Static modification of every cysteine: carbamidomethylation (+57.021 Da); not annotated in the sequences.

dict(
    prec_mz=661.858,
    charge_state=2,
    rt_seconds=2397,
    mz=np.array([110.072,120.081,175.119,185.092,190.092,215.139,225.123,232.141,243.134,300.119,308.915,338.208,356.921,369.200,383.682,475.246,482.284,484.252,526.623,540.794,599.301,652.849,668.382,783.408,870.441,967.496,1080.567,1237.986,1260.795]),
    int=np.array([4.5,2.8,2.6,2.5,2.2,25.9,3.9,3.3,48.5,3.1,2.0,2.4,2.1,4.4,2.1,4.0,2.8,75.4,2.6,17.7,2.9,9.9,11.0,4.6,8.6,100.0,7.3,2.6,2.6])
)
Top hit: ELLPSDSVLHGR (confident, 99%)
Mods: none
Chemical formula: C57H95N17O19
Source protein: Zinc finger protein 827 (ZNF827, Q17R98)
Location: 779-790
Protein's organism: Homo sapiens
Precursor neutral mass: 1321.701 Da
Order taken from the database: E1-L2, S7-V8
Fragment ions:
mz,ion
175.119,y1
232.141,y2
369.200,y3
482.284,y4
668.382,y6
783.408,y7
870.441,y8
967.496,y9
484.252,y9^2+
540.794,y10^2+
243.134,b2
475.246,y9-18^2+
225.123,b2-18
338.208,b3-18
215.139,a2
652.849,prec-18^2+
185.092,int PS
300.119,int PSD
599.301,int PSDSVL
110.072,immonium H

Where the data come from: Biological source: Homo sapiens. The sample: strain: U2OS; material: cells; method: Q Exactive HF; fraction: F3. Proteins were digested with trypsin. How were the ions fragmented? By HCD.